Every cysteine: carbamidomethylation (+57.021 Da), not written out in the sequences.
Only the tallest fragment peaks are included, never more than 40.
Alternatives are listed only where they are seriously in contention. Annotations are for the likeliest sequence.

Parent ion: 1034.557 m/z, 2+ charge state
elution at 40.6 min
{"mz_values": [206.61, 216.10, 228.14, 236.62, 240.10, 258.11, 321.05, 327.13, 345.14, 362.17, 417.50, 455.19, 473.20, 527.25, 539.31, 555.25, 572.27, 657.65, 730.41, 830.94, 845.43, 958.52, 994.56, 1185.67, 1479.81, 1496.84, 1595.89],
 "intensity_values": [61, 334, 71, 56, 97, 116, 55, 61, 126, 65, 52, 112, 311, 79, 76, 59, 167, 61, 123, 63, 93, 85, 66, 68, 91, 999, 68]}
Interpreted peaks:
216.10: b2+
228.14: int. QV
240.10: int. EQ-H2O
258.11: int. EQ
327.13: b3-H2O+
345.14: b3+
455.19: b4-H2O+
473.20: b4+
555.25: b5-NH3+
572.27: b5+
730.41: y6+
845.43: y7+
958.52: y8+
1185.67: y10+
1479.81: y13-NH3+
1496.84: y13+
1595.89: y14+
Proposed peptide: NTEQVPLTNIIDNINEIK
Match probability: 90%
Mods: none; Chemical formula: C89H150N24O32; Share of listed intensity explained: 82%; Cleavages seen: 8 of 17; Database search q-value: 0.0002

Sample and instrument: Experimental condition: organism: Plasmodium falciparum; strain: NF54; extract: streptavidin pull-down of biotinylated proteins; method: nanoLC-MS/MS Orbitrap Exploris 480 DDA positive mode. Digest: trypsin. The technique used to fragment the peptides was HCD.